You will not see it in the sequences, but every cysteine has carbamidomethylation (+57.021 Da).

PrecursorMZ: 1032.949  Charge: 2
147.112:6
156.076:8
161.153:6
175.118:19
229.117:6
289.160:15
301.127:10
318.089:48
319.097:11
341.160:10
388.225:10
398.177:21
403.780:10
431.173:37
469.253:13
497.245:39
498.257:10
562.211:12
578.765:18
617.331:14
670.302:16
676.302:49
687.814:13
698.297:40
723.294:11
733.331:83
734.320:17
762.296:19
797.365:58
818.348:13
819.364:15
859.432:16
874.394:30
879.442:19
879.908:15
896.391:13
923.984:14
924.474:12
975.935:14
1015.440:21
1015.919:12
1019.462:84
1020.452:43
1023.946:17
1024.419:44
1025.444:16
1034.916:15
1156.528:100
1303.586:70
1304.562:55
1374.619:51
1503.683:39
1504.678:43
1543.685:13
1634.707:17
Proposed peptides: {"DSDLMEAFHCNQTQVNR": "very high"}
Theoretical neutral mass: 2063.8789 Da
Intensity explained: 50%
Source protein: Cell cycle checkpoint protein RAD1 (RAD1, O60671)
Taxon: Homo sapiens
Observed mass: 2063.883 Da
Peak annotations:
| m/z | ion |
|---|---|
| 175.118 | y1 |
| 289.160 | y2 |
| 388.225 | y3 |
| 617.331 | y5 |
| 859.432 | y7 |
| 1019.462 | y8 |
| 1156.528 | y9 |
| 578.765 | y9^2+ |
| 1303.586 | y10 |
| 1374.619 | y11 |
| 687.814 | y11^2+ |
| 1503.683 | y12 |
| 1634.707 | y13 |
| 874.394 | y14^2+ |
| 318.089 | b3 |
| 431.173 | b4 |
| 562.211 | b5 |
| 762.296 | b7 |
| 1023.946 | p-H2O^2+ |
| 1024.419 | p-NH3^2+ |
| 229.117 | int DL |
| 1504.678 | y12 isotope |

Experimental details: In terms of species, the sample is from Homo sapiens. Recorded for this sample: strain: K562; treatment: none (nuclear proteome); extract: nuclear extract, FASP digest; method: label-free, SAX fractionation; fraction: SAX pH 6. Enzyme: trypsin. The spectra were recorded with HCD fragmentation.